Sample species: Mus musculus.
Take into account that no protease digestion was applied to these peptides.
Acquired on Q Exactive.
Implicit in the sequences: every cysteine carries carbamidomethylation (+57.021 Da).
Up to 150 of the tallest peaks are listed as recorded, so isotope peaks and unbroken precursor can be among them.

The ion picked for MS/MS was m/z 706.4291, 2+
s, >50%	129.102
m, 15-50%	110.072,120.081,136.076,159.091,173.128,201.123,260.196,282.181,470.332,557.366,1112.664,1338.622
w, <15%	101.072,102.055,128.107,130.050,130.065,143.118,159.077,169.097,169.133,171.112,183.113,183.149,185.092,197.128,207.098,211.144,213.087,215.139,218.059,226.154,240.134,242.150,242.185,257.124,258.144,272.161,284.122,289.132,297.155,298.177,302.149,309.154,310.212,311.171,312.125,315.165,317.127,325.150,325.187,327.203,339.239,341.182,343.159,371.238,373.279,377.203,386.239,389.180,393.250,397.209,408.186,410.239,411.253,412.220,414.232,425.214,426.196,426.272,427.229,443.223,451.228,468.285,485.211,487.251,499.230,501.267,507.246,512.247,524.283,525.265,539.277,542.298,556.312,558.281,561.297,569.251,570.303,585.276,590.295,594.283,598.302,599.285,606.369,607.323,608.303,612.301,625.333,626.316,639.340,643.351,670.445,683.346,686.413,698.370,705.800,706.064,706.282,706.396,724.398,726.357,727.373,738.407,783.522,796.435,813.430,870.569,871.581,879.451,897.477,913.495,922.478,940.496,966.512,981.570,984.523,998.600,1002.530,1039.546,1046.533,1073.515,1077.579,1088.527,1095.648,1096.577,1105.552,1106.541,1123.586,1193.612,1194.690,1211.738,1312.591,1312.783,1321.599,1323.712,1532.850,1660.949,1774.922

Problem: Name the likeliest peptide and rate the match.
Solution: VTVNQSLLSPLKL (firm)

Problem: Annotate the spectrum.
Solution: 260.196: y2, 373.279: y3, 470.332: y4, 557.366: y5, 670.445: y6, 783.522: y7, 870.569: y8, 1112.664: y10, 1211.738: y11, 606.369: y11^2, 1312.783: y12, 201.123: b2, 414.232: b4, 542.298: b5, 242.185: y2-H2O, 1095.648: y10-NH3, 1194.690: y11-NH3, 183.113: b2-H2O, 282.181: b3-H2O, 397.209: b4-NH3, 524.283: b5-H2O, 525.265: b5-NH3, 612.301: b6-NH3, 724.398: b7-H2O, 173.128: a2, 386.239: a4, 297.155: internal-TVN-H2O, 298.177: internal-LSP, 315.165: internal-TVN, 339.239: internal-PLK, 426.272: internal-SPLK, 443.223: internal-TVNQ, 101.072: immonium Q